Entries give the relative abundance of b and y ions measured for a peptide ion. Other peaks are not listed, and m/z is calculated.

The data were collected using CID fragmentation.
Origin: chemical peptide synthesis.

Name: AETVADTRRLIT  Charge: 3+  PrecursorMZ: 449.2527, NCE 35
201.087	10	b(2)
233.150	1	y(2)
302.135	2	b(3)
346.234	1	y(3)
380.245	60	y(6)²⁺
401.203	1	b(4)
422.712	1	b(8)²⁺
437.759	31	y(7)²⁺
472.240	1	b(5)
473.277	9	y(8)²⁺
500.762	1	b(9)²⁺
502.335	1	y(4)
522.812	11	y(9)²⁺
557.304	1	b(10)²⁺
573.336	100	y(10)²⁺
587.267	2	b(6)
613.846	3	b(11)²⁺
637.857	3	y(11)²⁺
658.436	1	y(5)
688.315	1	b(7)
759.484	1	y(6)
844.416	1	b(8)

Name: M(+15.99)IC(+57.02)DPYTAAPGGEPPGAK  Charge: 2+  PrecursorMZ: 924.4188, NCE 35
261.127	1	b(2)
275.171	1	y(3)
372.224	2	y(4)
405.211	1	y(9)²⁺
421.157	4	b(3)
469.277	29	y(5)
476.248	1	y(11)²⁺
536.184	12	b(4)
598.320	1	y(6)
608.304	1	y(13)²⁺
633.237	1	b(5)
655.341	1	y(7)
656.830	2	y(14)²⁺
712.362	2	y(8)
714.344	1	y(15)²⁺
794.359	5	y(16)²⁺
796.300	8	b(6)
809.415	100	y(9)
850.901	1	y(17)²⁺
880.452	43	y(10)
897.348	11	b(7)
951.489	17	y(11)
968.385	27	b(8)
1039.422	64	b(9)
1052.537	13	y(12)
1136.475	1	b(10)
1193.497	1	b(11)
1215.600	2	y(13)
1250.518	1	b(12)
1312.653	32	y(14)
1379.561	26	b(13)
1427.680	8	y(15)
1476.613	1	b(14)
1573.666	1	b(15)
1587.711	5	y(16)
1630.688	1	b(16)
1700.795	1	y(17)
1701.725	1	b(17)

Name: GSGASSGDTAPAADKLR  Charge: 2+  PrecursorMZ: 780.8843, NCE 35
273.119	2	b(4)
288.203	2	y(2)
360.151	3	b(5)
416.298	19	y(3)
421.248	1	y(8)²⁺
447.183	2	b(6)
471.772	2	y(9)²⁺
504.205	1	b(7)
529.285	1	y(10)²⁺
531.325	8	y(4)
557.796	3	y(11)²⁺
601.312	20	y(12)²⁺
602.362	12	y(5)
619.232	13	b(8)
637.286	2	b(15)²⁺
644.828	28	y(13)²⁺
673.399	4	y(6)
680.347	8	y(14)²⁺
708.857	20	y(15)²⁺
720.279	6	b(9)
752.374	5	y(16)²⁺
770.452	100	y(7)
791.317	5	b(10)
841.489	32	y(8)
888.369	1	b(11)
942.537	55	y(9)
959.406	1	b(12)
1030.444	3	b(13)
1057.564	13	y(10)
1114.585	25	y(11)
1145.471	7	b(14)
1201.617	17	y(12)
1273.566	2	b(15)
1288.649	10	y(13)
1359.686	1	y(14)
1386.650	5	b(16)
1416.708	1	y(15)

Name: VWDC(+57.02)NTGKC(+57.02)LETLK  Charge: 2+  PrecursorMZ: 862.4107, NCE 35
260.197	5	y(2)
286.155	13	b(2)
361.245	20	y(3)
401.182	10	b(3)
446.252	3	y(7)²⁺
481.213	2	b(8)²⁺
490.287	15	y(4)
525.287	2	y(9)²⁺
561.213	7	b(4)
561.229	7	b(9)²⁺
582.308	2	y(10)²⁺
603.371	21	y(5)
662.323	60	y(11)²⁺
675.255	10	b(5)
682.292	5	b(11)²⁺
719.837	100	y(12)²⁺
732.816	13	b(12)²⁺
763.402	49	y(6)
776.303	16	b(6)
789.358	11	b(13)²⁺
812.877	55	y(13)²⁺
833.325	20	b(7)
891.497	12	y(7)
948.518	43	y(8)
961.420	6	b(8)
1049.566	32	y(9)
1121.450	11	b(9)
1163.609	23	y(10)
1234.534	11	b(10)
1323.640	16	y(11)
1363.577	23	b(11)
1438.667	25	y(12)
1464.625	11	b(12)
1577.709	13	b(13)

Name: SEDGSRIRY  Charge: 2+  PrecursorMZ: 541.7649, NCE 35
182.081	2	y(1)
217.082	2	b(2)
304.187	1	y(4)²⁺
316.635	1	b(6)²⁺
332.109	1	b(3)
338.182	1	y(2)
347.703	1	y(5)²⁺
373.177	1	b(7)²⁺
376.214	100	y(6)²⁺
389.130	1	b(4)
433.728	81	y(7)²⁺
451.228	12	b(8)²⁺
451.266	12	y(3)
476.162	1	b(5)
498.249	1	y(8)²⁺
632.263	1	b(6)
694.399	1	y(5)
745.348	1	b(7)
751.421	1	y(6)
866.448	1	y(7)
901.449	1	b(8)
995.490	1	y(8)

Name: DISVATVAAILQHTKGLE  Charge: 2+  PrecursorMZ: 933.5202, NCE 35
261.145	1	y(2)
316.150	2	b(3)
318.166	1	y(3)
415.219	2	b(4)
446.261	13	y(4)
486.256	6	b(5)
547.309	15	y(5)
555.319	6	y(10)²⁺
587.304	5	b(6)
640.372	5	y(12)²⁺
660.370	1	b(13)²⁺
684.367	34	y(6)
686.372	5	b(7)
690.896	5	y(13)²⁺
726.414	9	y(14)²⁺
757.409	10	b(8)
774.941	4	b(15)²⁺
775.949	6	y(15)²⁺
803.452	51	b(16)²⁺
812.426	17	y(7)
819.465	19	y(16)²⁺
828.446	17	b(9)
859.994	100	b(17)²⁺
876.007	15	y(17)²⁺
925.510	9	y(8)
941.530	13	b(10)
1038.594	37	y(9)
1054.614	10	b(11)
1109.631	51	y(10)
1180.668	88	y(11)
1182.673	3	b(12)
1279.737	22	y(12)
1319.732	18	b(13)
1380.785	22	y(13)
1420.779	18	b(14)
1451.822	20	y(14)
1548.874	5	b(15)
1550.890	2	y(15)
1605.896	1	b(16)
1637.922	1	y(16)
1718.980	1	b(17)

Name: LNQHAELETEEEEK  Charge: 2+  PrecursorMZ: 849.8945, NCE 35
276.155	8	y(2)
356.193	6	b(3)
403.711	1	b(7)²⁺
405.198	6	y(3)
447.190	1	y(7)²⁺
468.233	1	b(8)²⁺
493.252	18	b(4)
534.241	21	y(4)
564.289	31	b(5)
568.254	1	y(9)²⁺
583.278	1	b(10)²⁺
603.772	1	y(10)²⁺
647.799	3	b(11)²⁺
663.283	15	y(5)
672.302	25	y(11)²⁺
693.331	36	b(6)
712.320	3	b(12)²⁺
736.331	9	y(12)²⁺
764.331	49	y(6)
776.842	11	b(13)²⁺
793.352	17	y(13)²⁺
806.416	31	b(7)
893.373	39	y(7)
935.458	33	b(8)
1006.458	57	y(8)
1036.506	9	b(9)
1135.500	79	y(9)
1165.548	19	b(10)
1206.537	100	y(10)
1294.591	16	b(11)
1343.596	49	y(11)
1423.634	24	b(12)
1471.655	3	y(12)
1552.676	15	b(13)

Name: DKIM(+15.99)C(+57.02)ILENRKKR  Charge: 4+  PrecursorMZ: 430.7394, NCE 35
152.111	1	y(2)²⁺
175.119	2	y(1)
179.110	1	b(3)²⁺
216.158	1	y(3)²⁺
234.489	2	y(5)³⁺
244.129	2	b(2)
252.628	1	b(4)²⁺
277.503	1	y(6)³⁺
294.209	1	y(4)²⁺
303.214	1	y(2)
315.198	4	y(7)³⁺
332.643	4	b(5)²⁺
351.230	5	y(5)²⁺
352.893	1	y(8)³⁺
357.213	3	b(3)
389.185	3	b(6)²⁺
406.236	5	y(9)³⁺
415.751	25	y(6)²⁺
431.309	1	y(3)
445.727	1	b(7)²⁺
455.248	5	y(10)³⁺
472.293	100	y(7)²⁺
492.943	6	y(11)³⁺
504.249	4	b(4)
510.249	1	b(8)²⁺
515.946	1	b(12)³⁺
528.835	11	y(8)²⁺
535.641	3	y(12)³⁺
567.270	1	b(9)²⁺
587.410	1	y(4)
608.851	8	y(9)²⁺
645.321	1	b(10)²⁺
664.279	9	b(5)
682.368	1	y(10)²⁺
701.453	1	y(5)
738.911	1	y(11)²⁺
773.416	1	b(12)²⁺
777.363	2	b(6)
890.447	1	b(7)
1019.490	1	b(8)

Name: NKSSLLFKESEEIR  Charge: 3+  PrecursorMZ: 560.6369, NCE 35
165.592	1	b(3)²⁺
175.119	3	y(1)
209.108	11	b(4)²⁺
209.126	11	y(3)²⁺
243.145	6	b(2)
265.650	1	b(5)²⁺
273.648	1	y(4)²⁺
288.203	35	y(2)
317.164	1	y(5)²⁺
322.192	1	b(6)²⁺
330.177	3	b(3)
381.685	1	y(6)²⁺
417.209	9	b(4)
417.246	9	y(3)
459.774	1	b(8)²⁺
524.295	5	b(9)²⁺
530.293	6	b(5)
546.288	6	y(4)
632.333	7	b(11)²⁺
632.351	7	y(10)²⁺
633.320	28	y(5)
643.377	10	b(6)
675.867	19	y(11)²⁺
696.854	15	b(12)²⁺
719.383	100	y(12)²⁺
753.396	3	b(13)²⁺
762.363	41	y(6)
783.430	4	y(13)²⁺
790.446	15	b(7)
890.458	9	y(7)
918.541	3	b(8)
1037.526	5	y(8)
1047.583	1	b(9)
1134.615	1	b(10)
1150.610	4	y(9)
1263.658	1	b(11)
1263.694	1	y(10)
1350.726	1	y(11)
1392.701	1	b(12)
1437.758	1	y(12)